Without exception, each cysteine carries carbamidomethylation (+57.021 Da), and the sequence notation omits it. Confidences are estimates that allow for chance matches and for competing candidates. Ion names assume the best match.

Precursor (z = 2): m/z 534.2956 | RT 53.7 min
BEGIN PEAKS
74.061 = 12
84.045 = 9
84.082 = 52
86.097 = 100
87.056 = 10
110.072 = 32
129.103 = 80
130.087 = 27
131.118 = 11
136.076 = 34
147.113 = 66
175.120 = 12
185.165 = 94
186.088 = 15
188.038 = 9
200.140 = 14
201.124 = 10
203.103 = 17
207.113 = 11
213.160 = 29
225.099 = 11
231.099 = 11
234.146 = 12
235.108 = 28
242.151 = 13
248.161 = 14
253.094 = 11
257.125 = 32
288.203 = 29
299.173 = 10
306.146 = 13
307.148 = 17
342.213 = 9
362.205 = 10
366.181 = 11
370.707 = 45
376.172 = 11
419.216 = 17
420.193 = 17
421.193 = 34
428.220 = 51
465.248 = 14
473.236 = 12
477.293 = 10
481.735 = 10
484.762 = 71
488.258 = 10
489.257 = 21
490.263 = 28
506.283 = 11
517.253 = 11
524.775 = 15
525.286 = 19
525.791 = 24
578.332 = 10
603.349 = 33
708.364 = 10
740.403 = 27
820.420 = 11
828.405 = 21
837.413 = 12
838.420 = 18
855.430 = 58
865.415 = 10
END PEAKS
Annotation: y1 at 147.113 | y2 at 248.161 | y3 at 362.205 | y4 at 490.263 | y5 at 603.349 | y6 at 740.403 | y6++ at 370.707 | y7 at 855.430 | y7++ at 428.220 | y8++ at 484.762 | b2 at 213.160 | b4 at 465.248 | b5 at 578.332 | y1-H2O at 129.103 | y1-NH3 at 130.087 | y4-NH3 at 473.236 | y7-H2O++ at 419.216 | a2 at 185.165 | prec-H2O++ at 525.286 | internal DH-CO at 225.099 | internal LQ at 242.151 | internal DH at 253.094 | internal LDH at 366.181 | T immonium at 74.061 | Q-NH3 immonium at 84.045 | K-NH3 immonium at 84.082 | L/I immonium at 86.097 | N immonium at 87.056 | H immonium at 110.072 | prec-H2O++ M+1 at 525.791
Ranked matches:
1. VLDHLQNTK (99%)
Modified residues: none | Elemental formula: C46H78N14O15 | Calculated monoisotopic mass: 1066.5771 Da | Precursor error: -0.4 ppm | Bonds covered: 8 of 8 | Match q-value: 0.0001 | Organism: Saccharomyces cerevisiae | Precursor neutral mass: 1066.577 Da | Order not fixed by the main ion series: none

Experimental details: The origin of the sample is Saccharomyces cerevisiae. Proteolytic enzyme: trypsin. How were the spectra acquired? On Q Exactive, using HCD.